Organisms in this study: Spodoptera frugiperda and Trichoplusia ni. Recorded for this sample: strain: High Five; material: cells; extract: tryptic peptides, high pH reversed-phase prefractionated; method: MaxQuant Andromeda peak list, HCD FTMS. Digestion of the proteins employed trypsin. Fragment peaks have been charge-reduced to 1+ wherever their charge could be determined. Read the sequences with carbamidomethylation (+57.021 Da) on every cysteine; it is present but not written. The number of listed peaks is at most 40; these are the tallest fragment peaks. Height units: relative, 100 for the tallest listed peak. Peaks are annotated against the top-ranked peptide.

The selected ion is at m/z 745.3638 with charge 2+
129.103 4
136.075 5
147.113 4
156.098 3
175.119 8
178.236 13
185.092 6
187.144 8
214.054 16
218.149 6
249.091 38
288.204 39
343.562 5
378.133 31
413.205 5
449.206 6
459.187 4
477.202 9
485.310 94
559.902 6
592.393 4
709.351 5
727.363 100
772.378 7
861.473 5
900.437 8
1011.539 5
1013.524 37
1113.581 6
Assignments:
mz,ion
485.31,y5
249.09,b2
1013.52,y10
378.13,b3
477.20,b4
900.44,y9
772.38,y8
185.09,b2-CH4SO
449.21,a4
218.15,y2
413.21,b4-CH4SO
459.19,b4-H2O
129.10,y1-H2O
147.11,y1
Sequences that fit:
* TM[Oxidation]EVLQDGDPGLAK - 99%
PTMs: oxidation on M2
Molecular formula: C62H104N16O24S
Theoretical neutral mass: 1488.7130 Da
Mass error: +0.0 ppm
Intensity explained: 53%
Bonds covered: 8 of 13
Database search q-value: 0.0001
Observed mass: 1488.713 Da